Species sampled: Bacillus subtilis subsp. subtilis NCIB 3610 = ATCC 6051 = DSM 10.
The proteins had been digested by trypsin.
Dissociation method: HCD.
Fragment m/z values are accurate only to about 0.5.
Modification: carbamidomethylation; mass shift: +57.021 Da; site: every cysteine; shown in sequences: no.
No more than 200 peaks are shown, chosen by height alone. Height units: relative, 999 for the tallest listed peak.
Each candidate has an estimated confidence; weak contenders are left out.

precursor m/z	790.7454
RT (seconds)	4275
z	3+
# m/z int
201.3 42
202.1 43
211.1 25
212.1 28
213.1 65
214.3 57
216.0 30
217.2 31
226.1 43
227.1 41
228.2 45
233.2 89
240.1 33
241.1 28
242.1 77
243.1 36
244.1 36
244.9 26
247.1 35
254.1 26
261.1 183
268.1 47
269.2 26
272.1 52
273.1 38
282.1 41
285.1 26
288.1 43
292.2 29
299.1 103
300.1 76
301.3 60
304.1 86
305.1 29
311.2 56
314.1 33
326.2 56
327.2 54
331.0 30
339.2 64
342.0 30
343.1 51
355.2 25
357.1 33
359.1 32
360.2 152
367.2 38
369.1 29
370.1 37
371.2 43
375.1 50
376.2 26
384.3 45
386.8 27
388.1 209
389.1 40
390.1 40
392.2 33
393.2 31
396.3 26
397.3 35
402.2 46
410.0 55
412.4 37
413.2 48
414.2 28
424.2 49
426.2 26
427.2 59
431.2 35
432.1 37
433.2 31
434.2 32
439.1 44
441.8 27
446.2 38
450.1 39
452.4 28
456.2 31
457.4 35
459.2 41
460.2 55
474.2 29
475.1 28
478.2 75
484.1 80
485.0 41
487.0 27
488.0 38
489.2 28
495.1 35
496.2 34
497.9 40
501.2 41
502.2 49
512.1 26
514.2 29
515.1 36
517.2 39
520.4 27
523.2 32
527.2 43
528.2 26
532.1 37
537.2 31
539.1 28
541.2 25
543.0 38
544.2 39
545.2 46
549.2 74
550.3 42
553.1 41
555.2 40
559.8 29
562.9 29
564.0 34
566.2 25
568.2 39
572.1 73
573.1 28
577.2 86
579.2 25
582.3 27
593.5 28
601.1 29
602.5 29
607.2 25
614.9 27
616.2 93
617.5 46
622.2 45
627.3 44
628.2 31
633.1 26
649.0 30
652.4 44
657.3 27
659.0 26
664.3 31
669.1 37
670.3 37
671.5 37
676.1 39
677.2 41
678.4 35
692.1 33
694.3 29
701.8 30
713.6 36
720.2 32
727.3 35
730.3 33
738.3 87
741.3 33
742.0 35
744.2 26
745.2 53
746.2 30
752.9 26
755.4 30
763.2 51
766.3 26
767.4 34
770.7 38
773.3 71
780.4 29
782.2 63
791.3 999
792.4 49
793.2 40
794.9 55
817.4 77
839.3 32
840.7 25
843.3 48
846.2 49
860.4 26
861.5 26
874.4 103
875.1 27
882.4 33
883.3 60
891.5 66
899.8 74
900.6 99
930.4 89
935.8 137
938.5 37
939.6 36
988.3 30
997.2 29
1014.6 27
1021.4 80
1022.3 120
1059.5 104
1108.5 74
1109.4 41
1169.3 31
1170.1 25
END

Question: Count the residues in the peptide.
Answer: 21 residues long.

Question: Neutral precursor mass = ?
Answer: The value is 2369.214 Da, the product of (m/z − 1.00728) and 3.

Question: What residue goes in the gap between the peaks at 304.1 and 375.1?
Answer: The spacing of 71.0 matches alanine (A), whose residue mass is 71.0.

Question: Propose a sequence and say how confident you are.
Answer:
1. SNWIAPLGPLVNSFEEQLAER (confident)

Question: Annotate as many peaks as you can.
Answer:
202.1,b2
304.1,y2
360.2,a3
375.1,y3
388.1,b3
389.1,b3 13C
501.2,b4
572.1,b5
573.1,b5 13C
616.2,y5
782.2,b7
794.9,y14²⁺
839.3,b8
874.4,y7
899.8,y16²⁺
935.8,y17²⁺
1021.4,y8
1108.5,y9
1109.4,y9 13C

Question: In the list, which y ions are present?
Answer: y2, y3, y5, y7, y8, y9, y14, y16 and y17.

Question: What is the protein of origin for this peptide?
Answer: Putative pyridoxal phosphate-dependent aminotransferase EpsN (epsN, Q795J3), residues 26 to 46.

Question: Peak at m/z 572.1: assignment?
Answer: m/z 572.1, ion b5, the first 5 residues (SNWIA), charge 1+.

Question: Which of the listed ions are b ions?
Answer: b2, b3, b4, b5, b7 and b8.